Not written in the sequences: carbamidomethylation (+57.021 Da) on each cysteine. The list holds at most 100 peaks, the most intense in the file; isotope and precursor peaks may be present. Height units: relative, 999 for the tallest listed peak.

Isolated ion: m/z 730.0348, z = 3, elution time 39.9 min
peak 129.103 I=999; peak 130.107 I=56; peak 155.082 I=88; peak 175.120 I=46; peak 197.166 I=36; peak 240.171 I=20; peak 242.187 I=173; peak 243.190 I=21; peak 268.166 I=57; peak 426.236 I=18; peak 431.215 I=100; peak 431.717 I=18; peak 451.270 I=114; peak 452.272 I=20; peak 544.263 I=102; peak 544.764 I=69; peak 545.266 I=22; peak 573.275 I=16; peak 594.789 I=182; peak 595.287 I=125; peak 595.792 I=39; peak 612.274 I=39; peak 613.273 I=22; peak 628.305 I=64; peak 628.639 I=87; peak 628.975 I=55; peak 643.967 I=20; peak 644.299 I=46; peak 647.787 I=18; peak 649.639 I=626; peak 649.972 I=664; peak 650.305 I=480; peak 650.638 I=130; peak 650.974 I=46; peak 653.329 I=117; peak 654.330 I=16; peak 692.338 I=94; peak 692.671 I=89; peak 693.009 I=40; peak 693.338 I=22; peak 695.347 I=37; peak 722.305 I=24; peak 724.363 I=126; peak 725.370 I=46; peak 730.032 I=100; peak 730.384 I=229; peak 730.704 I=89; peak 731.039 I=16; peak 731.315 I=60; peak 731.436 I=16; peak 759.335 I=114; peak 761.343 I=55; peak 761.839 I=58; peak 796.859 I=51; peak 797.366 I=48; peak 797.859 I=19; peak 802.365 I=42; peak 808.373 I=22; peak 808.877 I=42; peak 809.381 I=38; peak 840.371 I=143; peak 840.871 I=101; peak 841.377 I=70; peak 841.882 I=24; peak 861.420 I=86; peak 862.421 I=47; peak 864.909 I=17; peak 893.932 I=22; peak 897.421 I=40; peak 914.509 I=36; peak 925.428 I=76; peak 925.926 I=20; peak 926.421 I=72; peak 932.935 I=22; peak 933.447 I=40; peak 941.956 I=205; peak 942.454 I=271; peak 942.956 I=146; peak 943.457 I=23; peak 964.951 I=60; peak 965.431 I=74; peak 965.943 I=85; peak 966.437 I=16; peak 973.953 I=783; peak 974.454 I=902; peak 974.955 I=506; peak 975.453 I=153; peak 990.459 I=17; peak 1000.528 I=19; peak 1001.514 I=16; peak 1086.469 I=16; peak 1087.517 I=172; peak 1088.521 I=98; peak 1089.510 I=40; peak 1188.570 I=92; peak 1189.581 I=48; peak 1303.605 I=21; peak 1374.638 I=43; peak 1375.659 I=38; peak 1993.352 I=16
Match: IKPGISAM[+15.9949]ADTPEHASDYLR (0.99)
Formula: C94H150N26O32S
Share of listed intensity explained: 76%
Protein: Ectonucleoside triphosphate diphosphohydrolase 7 (ENTPD7, Q9NQZ7)
Position in protein: 130-149
Observed mass: 2187.083 Da
Annotated peaks: [(155.082, "PG internal"), (175.120, "y1"), (242.187, "b2"), (243.190, "b2 isotope"), (268.166, "PGI internal"), (426.236, "PGISA internal"), (431.215, "y7(2+)"), (431.717, "y7(2+) isotope"), (451.270, "y3"), (452.272, "y3 isotope"), (544.263, "y9(2+)"), (544.764, "y9(2+) isotope"), (545.266, "y9(2+) 2nd isotope"), (573.275, "PGISAM[+15.9949] internal"), (594.789, "y10(2+)"), (595.287, "y10(2+) isotope"), (595.792, "y10(2+) 2nd isotope"), (649.639, "y18(3+)"), (649.972, "y18(3+) isotope"), (650.305, "y18(3+) 2nd isotope"), (650.638, "y18(3+) 3rd isotope"), (653.329, "y5"), (654.330, "y5 isotope"), (692.338, "y19(3+)"), (692.671, "y19(3+) isotope"), (693.009, "y19(3+) 2nd isotope"), (693.338, "y19(3+) 3rd isotope"), (724.363, "y6"), (725.370, "y6 isotope"), (730.032, "p(3+)"), (761.343, "y13(2+)"), (761.839, "y13(2+) isotope"), (796.859, "y14(2+)"), (797.366, "y14(2+) isotope"), (808.373, "y15-64(2+)"), (808.877, "y15-64(2+) isotope"), (809.381, "y15-64(2+) 2nd isotope"), (840.371, "y15(2+)"), (840.871, "y15(2+) isotope"), (841.377, "y15(2+) 2nd isotope"), (841.882, "y15(2+) 3rd isotope"), (861.420, "y7"), (862.421, "y7 isotope"), (925.428, "y17(2+)"), (925.926, "y17(2+) isotope"), (941.956, "b18-18(2+)"), (942.454, "b18-18(2+) isotope"), (942.956, "b18-18(2+) 2nd isotope"), (943.457, "b18-18(2+) 3rd isotope"), (964.951, "y18-18(2+)"), (965.431, "y18-17(2+)"), (973.953, "y18(2+)"), (974.454, "y18(2+) isotope"), (974.955, "y18(2+) 2nd isotope"), (975.453, "y18(2+) 3rd isotope"), (990.459, "y8"), (1000.528, "b10"), (1087.517, "y9"), (1088.521, "y9 isotope"), (1188.570, "y10"), (1189.581, "y10 isotope"), (1303.605, "y11"), (1374.638, "y12")]

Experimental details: Sample source (organism): Homo sapiens. Peptides were generated by digestion with trypsin. Fragment ions were generated by HCD.